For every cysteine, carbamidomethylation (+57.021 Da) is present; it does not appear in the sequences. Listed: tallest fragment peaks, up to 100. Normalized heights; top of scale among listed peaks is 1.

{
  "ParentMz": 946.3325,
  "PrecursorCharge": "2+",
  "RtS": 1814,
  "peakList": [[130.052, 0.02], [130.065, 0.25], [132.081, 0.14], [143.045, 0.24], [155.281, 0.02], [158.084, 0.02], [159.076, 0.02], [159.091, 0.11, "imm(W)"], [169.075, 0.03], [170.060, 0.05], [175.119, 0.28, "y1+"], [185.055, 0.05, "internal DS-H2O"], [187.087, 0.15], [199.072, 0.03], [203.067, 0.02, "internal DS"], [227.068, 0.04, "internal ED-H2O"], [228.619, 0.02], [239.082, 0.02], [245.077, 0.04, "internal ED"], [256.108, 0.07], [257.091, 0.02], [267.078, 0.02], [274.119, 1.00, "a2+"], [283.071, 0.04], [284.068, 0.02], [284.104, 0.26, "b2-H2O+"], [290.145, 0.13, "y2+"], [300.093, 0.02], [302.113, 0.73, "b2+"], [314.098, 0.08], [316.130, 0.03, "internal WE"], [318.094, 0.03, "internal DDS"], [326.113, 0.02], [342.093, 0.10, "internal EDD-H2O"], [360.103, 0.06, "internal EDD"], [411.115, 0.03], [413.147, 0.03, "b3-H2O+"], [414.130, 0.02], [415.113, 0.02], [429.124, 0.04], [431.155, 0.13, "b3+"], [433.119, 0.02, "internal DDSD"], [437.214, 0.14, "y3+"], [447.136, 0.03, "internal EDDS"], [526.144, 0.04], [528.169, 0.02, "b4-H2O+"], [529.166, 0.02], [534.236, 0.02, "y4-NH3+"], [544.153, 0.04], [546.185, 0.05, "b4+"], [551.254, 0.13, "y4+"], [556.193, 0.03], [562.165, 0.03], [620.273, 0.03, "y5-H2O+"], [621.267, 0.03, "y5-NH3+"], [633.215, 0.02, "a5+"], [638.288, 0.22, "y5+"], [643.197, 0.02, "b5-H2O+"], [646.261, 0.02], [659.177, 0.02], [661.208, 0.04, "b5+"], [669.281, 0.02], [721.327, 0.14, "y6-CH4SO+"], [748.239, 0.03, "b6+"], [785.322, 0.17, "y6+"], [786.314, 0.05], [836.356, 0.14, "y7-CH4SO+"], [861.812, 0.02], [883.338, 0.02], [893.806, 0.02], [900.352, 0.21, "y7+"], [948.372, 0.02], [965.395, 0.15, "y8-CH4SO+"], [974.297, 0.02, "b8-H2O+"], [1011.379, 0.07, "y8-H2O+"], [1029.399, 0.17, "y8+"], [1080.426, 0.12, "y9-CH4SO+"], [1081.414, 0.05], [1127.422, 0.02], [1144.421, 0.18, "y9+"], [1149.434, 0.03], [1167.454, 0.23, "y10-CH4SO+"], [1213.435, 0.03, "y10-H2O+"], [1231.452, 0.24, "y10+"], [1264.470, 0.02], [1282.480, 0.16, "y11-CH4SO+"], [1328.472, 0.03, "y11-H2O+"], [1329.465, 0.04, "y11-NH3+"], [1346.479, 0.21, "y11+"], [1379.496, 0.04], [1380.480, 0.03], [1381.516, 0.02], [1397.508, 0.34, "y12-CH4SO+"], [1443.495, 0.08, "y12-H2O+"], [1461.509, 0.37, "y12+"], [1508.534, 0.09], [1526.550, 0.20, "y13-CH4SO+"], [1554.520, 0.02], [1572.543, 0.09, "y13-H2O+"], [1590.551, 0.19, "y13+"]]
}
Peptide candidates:
* DWEDDSDEDM[Oxidation]SNFDR (confidence 99%)
Molecular formula: C75H102N20O36S; Calculated mass: 1890.6486 Da; Explained intensity: 78%; Backbone bonds with an ion: 13 of 14; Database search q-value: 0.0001; Source protein: Prostaglandin E synthase 3 (PTGES3, Q15185); Organism: Homo sapiens; Observed mass: 1890.650 Da

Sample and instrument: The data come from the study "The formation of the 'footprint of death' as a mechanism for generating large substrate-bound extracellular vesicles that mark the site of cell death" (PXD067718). The material is from Homo sapiens. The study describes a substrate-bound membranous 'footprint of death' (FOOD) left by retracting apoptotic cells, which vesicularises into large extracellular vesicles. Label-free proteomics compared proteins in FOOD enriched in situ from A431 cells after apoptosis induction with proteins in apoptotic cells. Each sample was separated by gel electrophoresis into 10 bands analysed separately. Sample conditions: strain: A431; treatment: BH3-mimetic cocktail (ABT-737 plus S63845); dose: 2.5 µM ABT-737, 0.5 µM S63845. Proteins were cut into peptides with trypsin. The measurements used Orbitrap Eclipse as the mass spectrometer and HCD for fragmentation.